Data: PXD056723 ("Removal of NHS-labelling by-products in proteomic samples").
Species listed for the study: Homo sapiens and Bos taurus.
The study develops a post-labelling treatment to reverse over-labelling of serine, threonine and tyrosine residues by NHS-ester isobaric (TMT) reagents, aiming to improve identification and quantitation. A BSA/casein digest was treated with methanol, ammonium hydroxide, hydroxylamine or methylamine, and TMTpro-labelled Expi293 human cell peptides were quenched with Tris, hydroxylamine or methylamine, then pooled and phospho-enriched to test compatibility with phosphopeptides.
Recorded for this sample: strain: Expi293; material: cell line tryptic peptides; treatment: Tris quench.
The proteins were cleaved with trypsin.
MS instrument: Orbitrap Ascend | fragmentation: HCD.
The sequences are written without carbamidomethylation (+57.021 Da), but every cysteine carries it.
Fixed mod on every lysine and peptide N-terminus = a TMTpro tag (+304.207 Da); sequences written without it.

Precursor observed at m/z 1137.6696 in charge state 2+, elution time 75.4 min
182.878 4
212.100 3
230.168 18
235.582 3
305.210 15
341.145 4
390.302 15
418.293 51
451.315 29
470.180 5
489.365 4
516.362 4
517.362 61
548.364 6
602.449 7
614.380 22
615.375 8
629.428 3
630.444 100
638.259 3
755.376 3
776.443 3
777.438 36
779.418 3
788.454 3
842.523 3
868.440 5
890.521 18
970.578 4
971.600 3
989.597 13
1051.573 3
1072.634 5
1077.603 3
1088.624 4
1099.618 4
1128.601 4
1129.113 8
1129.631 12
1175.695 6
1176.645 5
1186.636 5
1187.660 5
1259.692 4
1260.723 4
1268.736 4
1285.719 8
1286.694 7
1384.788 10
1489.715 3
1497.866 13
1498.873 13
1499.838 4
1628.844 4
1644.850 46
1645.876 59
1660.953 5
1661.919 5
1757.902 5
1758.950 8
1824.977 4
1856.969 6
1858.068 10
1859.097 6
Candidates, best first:
1) IVIPNEESVVIYYK	90%
Modifications: only the fixed ones | Formula: C95[13C]14H174N18[15N]4O29 | Calculated monoisotopic mass: 2273.3168 Da | Precursor error: +3.4 ppm | Cleavages seen: 10 of 13 | Observed mass: 2273.325 Da
Peak annotations:
- internal PN, 212.100
- tag ion, 305.210
- internal PNE, 341.145
- a1, 390.302
- b1, 418.293
- y1, 451.315
- internal PNEE, 470.180
- a2, 489.365
- b2, 517.362
- a3, 602.449
- y2, 614.380
- b3, 630.444
- y3, 777.438
- y4, 890.521
- b6, 970.578
- y5, 989.597
- b7, 1099.618
- y7, 1175.695
- b9, 1285.719
- b10, 1384.788
- b11, 1497.866
- b11 M+1, 1498.873
- y11, 1644.850